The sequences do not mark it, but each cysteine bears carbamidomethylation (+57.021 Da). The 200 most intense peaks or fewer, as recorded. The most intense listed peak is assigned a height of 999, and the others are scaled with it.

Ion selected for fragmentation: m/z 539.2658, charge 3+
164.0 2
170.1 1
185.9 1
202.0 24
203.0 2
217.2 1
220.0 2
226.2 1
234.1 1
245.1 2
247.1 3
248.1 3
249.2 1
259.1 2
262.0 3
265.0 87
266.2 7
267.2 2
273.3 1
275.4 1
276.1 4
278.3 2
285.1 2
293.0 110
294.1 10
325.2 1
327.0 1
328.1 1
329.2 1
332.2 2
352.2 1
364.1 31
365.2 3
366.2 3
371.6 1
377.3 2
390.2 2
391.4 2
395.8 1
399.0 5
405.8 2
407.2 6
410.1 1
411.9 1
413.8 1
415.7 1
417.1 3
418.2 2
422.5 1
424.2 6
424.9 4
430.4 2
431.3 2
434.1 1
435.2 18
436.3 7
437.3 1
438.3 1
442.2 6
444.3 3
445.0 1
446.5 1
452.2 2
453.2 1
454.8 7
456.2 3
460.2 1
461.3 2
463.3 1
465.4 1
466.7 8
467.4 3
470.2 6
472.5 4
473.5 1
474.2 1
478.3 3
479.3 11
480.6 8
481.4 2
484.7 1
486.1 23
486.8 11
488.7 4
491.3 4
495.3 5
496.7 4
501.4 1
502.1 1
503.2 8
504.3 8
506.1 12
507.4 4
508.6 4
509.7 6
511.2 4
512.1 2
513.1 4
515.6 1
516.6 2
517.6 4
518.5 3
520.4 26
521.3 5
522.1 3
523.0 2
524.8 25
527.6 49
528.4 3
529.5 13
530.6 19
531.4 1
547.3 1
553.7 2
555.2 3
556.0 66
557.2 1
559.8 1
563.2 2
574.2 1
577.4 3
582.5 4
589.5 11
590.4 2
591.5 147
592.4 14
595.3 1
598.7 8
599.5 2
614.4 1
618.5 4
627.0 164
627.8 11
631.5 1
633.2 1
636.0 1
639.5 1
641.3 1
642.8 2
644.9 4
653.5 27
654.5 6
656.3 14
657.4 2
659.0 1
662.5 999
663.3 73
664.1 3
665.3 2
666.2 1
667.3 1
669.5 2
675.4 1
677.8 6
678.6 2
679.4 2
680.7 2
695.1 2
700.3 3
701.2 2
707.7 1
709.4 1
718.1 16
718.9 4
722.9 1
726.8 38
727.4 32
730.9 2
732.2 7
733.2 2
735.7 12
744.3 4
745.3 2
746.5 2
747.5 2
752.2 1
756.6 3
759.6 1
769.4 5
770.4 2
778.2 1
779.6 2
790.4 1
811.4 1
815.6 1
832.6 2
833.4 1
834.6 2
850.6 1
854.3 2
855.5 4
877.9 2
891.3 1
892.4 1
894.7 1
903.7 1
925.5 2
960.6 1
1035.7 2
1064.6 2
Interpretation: YEAAAANRIGEAHDK, high
Mods: none
Calculated mass: 1614.7750 Da
Precursor error: +0.3 ppm
Matched intensity: 66%
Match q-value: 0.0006
Organism: Bacillus subtilis
Neutral mass: 1614.776 Da
Residues the ladder does not order: Y1-E2, N7-K15
Assigned peaks:
265.0	a2
293.0	b2
364.1	b3
365.2	b3+i
520.4	y9(2+)
556.0	y10(2+)
591.5	y11(2+)
627.0	y12(2+)
653.5	y13-H2O(2+)
662.5	y13(2+)

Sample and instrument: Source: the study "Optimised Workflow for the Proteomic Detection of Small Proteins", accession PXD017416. The sample comes from Bacillus subtilis subsp. subtilis str. 168. Sample details: strain: 168 trp+; material: cells (intracellular proteins); extract: Lys-C digest; method: LTQ Orbitrap Elite, CID. The technique used to fragment the peptides was CID. Fragment masses are of low resolution, good to about 0.5 m/z.